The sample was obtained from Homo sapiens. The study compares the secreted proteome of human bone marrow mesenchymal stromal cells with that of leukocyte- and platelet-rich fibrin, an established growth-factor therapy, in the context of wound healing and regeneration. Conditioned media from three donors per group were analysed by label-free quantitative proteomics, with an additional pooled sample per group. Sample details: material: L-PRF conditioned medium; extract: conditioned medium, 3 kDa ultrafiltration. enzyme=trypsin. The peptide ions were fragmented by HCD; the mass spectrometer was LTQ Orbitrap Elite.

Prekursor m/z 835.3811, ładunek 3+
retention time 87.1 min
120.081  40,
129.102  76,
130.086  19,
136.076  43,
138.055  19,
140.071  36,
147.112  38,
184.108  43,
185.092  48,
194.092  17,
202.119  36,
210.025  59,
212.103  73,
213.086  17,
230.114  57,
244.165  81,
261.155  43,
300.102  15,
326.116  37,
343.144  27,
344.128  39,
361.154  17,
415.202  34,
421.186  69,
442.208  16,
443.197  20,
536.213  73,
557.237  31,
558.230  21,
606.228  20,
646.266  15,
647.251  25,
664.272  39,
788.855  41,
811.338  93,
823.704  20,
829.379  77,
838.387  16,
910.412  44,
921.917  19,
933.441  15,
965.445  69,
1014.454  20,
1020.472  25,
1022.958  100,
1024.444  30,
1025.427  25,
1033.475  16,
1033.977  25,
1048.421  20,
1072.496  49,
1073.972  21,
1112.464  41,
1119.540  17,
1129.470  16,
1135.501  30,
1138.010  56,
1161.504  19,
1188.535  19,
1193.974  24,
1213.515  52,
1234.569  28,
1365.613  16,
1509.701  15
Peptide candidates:
  QTMVDSSC(cam)RILTSDVFQDC(cam)NK (very strong)
Chemical formula: C101H166N30O38S3
Precursor error: +2.9 ppm
Backbone bonds with an ion: 16 of 20
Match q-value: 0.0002
Taxon: Homo sapiens
Precursor neutral mass: 2503.121 Da
Assignments: 1022.958 is y17++, 811.338 is y6+, 829.379 is parent-H2O+++, 129.102 is y1-H2O+, 212.103 is b2-H2O+, 536.213 is y4+, 421.186 is y3+, 965.445 is y16++, 230.114 is b2+, 1138.010 is y19++, 1213.515 is y10+, 1072.496 is y18++, 910.412 is y7+, 261.155 is y2+, 1112.464 is y9+, 788.855 is b14-H2O++, 120.081 is Imm-F, 664.272 is y5+, 344.128 is b3-NH3+, 147.112 is y1+, 202.119 is a2+, 557.237 is b5-H2O+, 343.144 is b3-H2O+, 647.251 is y5-NH3+, 1025.427 is y8+, 1033.977 is b18-H2O++ isotope, 443.197 is b4-NH3+, 1048.421 is b9-NH3+, 130.086 is y1-NH3+, 1161.504 is b10-NH3+, 921.917 is y15++, 1188.535 is y20++, 213.086 is b2-NH3+, 361.154 is b3+, 442.208 is b4-H2O+, 1033.475 is b18-H2O++, 838.387 is b15-H2O++, 646.266 is y5-H2O+